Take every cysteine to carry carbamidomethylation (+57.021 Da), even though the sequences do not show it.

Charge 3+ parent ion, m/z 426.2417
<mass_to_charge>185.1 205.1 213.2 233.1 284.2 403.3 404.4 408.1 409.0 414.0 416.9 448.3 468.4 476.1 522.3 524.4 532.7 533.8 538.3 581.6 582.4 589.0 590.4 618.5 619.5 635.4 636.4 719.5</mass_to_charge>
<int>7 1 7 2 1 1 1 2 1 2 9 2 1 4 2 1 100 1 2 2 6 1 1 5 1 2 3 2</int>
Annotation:
  476.1 y7^2+
  532.7 y8^2+
  582.4 y9^2+
  213.2 b2
  416.9 b7-H2O^2+
ID: LVIDR(+10)ENEIR(+10) [likely, 80%]
Measured neutral mass: 1275.703 Da

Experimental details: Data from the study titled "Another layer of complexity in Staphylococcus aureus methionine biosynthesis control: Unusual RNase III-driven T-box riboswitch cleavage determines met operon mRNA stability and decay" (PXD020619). Source organism: Staphylococcus aureus subsp. aureus str. Newman. The proteins were cleaved with trypsin. Dissociation method: CID. Fragments were measured at unit resolution, so match them within 0.5 m/z.